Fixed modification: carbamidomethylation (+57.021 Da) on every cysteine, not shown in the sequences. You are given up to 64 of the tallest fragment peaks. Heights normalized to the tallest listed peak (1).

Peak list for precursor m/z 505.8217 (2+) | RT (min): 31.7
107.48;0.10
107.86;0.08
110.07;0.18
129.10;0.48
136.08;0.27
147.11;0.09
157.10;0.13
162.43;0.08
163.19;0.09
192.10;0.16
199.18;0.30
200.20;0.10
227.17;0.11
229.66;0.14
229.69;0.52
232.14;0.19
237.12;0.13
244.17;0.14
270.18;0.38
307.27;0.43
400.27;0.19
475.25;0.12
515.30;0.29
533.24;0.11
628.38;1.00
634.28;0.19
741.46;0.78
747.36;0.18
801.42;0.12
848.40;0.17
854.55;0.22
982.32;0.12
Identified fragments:
mz,ion
129.10,a2
147.11,y1
157.10,b2
199.18,internal II-CO
227.17,internal II
244.17,y2
270.18,b3
400.27,y3
515.30,y4
628.38,y5
741.46,y6
854.55,y7
Sequence: GVIILDRPK [almost certain, 99%]
Error: +0.4 ppm
Bonds covered: 7 of 8
Protein: 3-hydroxyisobutyryl-CoA hydrolase, mitochondrial (A0A0K8RD97)
Order not shown by the fragments: G1-V2

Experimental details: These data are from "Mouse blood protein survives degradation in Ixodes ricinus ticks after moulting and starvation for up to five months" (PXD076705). The sample analysed here came from Ixodes ricinus. The study asks whether mouse blood proteins taken up by Ixodes ricinus larvae persist through moulting into nymphs and during later starvation, which is relevant to alpha-Gal sensitisation by ticks. Larvae were fed on mice and moulted into nymphs, and pooled nymphs were analysed at 0, 10 and 20 weeks of starvation. Unfed larvae served as the negative control. Sample details: material: whole tick protein extract (pooled ticks). Digest: trypsin. Recorded with HCD fragmentation (instrument: Q Exactive HF).